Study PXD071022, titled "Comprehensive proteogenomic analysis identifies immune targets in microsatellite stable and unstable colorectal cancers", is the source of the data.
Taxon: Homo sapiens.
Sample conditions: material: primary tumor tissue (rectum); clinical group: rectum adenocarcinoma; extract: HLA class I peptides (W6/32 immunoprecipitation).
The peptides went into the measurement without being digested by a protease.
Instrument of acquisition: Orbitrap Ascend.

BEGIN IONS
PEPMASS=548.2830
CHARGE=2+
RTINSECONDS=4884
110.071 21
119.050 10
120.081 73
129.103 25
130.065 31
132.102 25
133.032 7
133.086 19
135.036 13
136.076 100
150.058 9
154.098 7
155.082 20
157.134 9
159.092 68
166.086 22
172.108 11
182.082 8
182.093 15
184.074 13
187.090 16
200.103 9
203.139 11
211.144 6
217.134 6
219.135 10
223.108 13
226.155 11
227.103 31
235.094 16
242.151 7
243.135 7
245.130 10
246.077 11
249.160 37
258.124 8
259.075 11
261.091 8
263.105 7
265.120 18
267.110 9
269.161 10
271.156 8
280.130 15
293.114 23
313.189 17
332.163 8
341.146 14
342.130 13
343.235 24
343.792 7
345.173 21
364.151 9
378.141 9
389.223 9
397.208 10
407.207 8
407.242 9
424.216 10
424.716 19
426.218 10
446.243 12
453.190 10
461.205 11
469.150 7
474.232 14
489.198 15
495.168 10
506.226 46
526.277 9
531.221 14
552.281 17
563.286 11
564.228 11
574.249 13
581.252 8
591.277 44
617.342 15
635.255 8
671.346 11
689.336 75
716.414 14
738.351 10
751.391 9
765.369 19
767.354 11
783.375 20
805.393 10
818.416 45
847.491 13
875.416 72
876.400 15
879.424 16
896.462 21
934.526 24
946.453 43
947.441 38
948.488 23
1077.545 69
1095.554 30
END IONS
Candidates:
  QALQEHWAL [99%]
Mods: none | Elemental formula: C50H74N14O14 | Theoretical neutral mass: 1094.5509 Da | Precursor error: +0.5 ppm | Matched intensity: 31% | Source protein: E3 ubiquitin-protein ligase RNF8 (RNF8, O76064) | Precursor neutral mass: 1094.551 Da
Ions assigned: {"110.071": "immonium H", "132.102": "y1", "159.092": "immonium W", "172.108": "a2", "182.093": "b2-18", "200.103": "b2", "203.139": "y2", "313.189": "b3", "345.173": "b6-18^2+", "389.223": "y3", "424.216": "b4-17", "453.190": "internal EHW", "526.277": "y4", "552.281": "b5-18", "689.336": "b6-18", "765.369": "y6-18", "783.375": "y6", "875.416": "b7-18", "876.400": "b7-17", "896.462": "y7", "946.453": "b8-18", "947.441": "b8-17", "1095.554": "p"}